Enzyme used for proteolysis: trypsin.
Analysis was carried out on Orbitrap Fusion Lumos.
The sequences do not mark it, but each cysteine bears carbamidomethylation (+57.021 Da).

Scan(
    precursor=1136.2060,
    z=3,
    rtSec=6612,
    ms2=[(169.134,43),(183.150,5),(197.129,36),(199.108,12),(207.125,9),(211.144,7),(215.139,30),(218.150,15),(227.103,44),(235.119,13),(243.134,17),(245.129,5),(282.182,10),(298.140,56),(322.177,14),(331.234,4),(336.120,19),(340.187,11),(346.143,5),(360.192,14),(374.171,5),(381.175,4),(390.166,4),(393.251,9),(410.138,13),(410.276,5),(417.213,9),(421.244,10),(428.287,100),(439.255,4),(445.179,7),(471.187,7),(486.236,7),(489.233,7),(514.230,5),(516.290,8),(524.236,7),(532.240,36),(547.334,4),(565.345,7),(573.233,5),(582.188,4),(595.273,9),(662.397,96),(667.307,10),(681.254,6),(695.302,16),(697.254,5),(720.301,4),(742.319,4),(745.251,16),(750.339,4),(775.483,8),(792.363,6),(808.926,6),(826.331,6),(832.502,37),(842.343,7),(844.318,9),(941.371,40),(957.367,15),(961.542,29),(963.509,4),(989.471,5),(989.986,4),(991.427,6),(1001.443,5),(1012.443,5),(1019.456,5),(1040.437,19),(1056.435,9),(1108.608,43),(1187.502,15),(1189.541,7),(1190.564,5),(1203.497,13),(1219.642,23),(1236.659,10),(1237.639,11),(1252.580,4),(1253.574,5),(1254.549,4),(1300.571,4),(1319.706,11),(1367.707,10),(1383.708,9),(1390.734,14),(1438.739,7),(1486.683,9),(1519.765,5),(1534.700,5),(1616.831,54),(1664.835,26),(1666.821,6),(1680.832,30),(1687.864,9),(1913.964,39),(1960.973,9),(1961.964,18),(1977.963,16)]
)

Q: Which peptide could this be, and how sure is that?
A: ELPVYGDYM(ox)DVFPEAPEAMQFEGLPHPLAK (85%); else ELPVYGDYMDVFPEAPEAM(ox)QFEGLPHPLAK (15%)

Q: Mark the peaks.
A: a2 = 215.139 | y2 = 218.150 | b2 = 243.134 | internal PLA = 282.182 | internal PEA = 298.140 | b3-H2O = 322.177 | y3 = 331.234 | internal YGD = 336.120 | b3 = 340.187 | internal PVY = 360.192 | internal FPE = 374.171 | y4-H2O = 410.276 | internal PVYG = 417.213 | b4-H2O = 421.244 | y4 = 428.287 | b4 = 439.255 | internal PHPLA = 516.290 | internal PEAPE = 524.236 | internal PVYGD = 532.240 | y5 = 565.345 | internal PEAPEA = 595.273 | y6 = 662.397 | internal PVYGDY = 695.302 | y7 = 775.483 | y8 = 832.502 | y9 = 961.542 | y10 = 1108.608 | y11-NH3 = 1219.642 | y11 = 1236.659 | y12 = 1367.707 | y13 = 1438.739 | y15 = 1664.835 | y18 = 1961.964

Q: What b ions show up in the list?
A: b2, b3 and b4.

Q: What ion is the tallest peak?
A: The ion y4 gives the peak at m/z 428.287; it corresponds to the last 4 residues (PLAK), charge 1+.